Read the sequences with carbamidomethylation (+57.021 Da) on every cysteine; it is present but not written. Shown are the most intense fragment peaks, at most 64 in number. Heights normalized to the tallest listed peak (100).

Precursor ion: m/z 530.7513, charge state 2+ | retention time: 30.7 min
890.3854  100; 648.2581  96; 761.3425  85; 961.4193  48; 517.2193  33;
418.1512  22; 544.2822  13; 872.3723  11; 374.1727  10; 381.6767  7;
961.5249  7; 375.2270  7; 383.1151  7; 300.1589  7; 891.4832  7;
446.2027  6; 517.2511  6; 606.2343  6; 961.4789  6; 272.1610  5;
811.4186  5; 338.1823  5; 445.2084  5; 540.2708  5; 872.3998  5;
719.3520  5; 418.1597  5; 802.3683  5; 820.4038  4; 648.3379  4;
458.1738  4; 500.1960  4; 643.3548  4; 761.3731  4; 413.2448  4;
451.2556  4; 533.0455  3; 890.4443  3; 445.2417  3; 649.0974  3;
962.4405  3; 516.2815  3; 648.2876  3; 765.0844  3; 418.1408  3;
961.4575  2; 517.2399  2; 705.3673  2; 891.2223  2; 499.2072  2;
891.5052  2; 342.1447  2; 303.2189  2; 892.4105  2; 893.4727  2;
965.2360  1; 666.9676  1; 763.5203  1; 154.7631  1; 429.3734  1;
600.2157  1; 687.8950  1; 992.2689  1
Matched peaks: y2 +Y[+79.9663]R at 418.1512; y3 +V at 517.2193; y4 +M at 648.2581; y5 +L at 761.3425; y6 +E at 890.3854; y7 +A at 961.4193; b3 +VAE at 300.1589; b4 +L at 413.2448; b5 +M at 544.2822; b6 +V at 643.3548; y3-H2O at 499.2072; y3-NH3 at 500.1960; y6-H2O at 872.3723; a3 at 272.1610
Call: VAELMVY[+79.9663]R
How sure: 99%
Monoisotopic mass: 1059.4824 Da
Bond coverage: 6 of 7
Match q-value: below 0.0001
Protein match: TELO2-interacting protein 1 homolog (TTI1, O43156)
Location: 268-275
Taxon: Homo sapiens
Order taken from the database: Y7-R8

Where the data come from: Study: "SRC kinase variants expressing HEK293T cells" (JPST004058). The sample was taken from Homo sapiens. Sample conditions: strain: HEK293T; material: cell lysate; extract: TiO2 phosphopeptide enrichment. Proteolytic enzyme: trypsin.